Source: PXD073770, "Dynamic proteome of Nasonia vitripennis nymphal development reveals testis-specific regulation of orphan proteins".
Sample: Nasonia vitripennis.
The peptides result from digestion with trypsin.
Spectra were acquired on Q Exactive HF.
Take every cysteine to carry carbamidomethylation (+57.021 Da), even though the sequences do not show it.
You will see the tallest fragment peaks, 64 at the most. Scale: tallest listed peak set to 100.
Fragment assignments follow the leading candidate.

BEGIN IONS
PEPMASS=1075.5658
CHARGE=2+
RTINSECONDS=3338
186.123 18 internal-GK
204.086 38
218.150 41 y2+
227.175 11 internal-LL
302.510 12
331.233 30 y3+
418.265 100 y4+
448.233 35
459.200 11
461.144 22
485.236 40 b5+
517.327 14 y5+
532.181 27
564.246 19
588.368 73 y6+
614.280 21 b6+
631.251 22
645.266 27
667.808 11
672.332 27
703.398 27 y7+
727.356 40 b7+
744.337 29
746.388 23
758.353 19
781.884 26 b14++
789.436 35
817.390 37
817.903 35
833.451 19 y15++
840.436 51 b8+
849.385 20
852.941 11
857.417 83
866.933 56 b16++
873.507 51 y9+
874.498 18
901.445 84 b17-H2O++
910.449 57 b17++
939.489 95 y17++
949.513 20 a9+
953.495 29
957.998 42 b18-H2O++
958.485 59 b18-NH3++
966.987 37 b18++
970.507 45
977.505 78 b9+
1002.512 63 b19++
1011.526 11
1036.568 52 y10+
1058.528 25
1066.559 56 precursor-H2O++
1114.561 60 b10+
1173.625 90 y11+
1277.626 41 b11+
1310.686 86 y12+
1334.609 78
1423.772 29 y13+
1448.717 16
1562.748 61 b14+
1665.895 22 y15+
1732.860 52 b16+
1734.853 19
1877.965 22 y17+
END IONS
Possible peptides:
- SGKPDELLHHYGIDAVSIAK	firm, 99%
PTMs: none | Calculated monoisotopic mass: 2149.1168 Da | Backbone bonds with an ion: 15 of 19 | Protein: transketolase (100115215, A0A7M7G1J0) | Location: 600-619 | Organism: Nasonia vitripennis | Precursor neutral mass: 2149.117 Da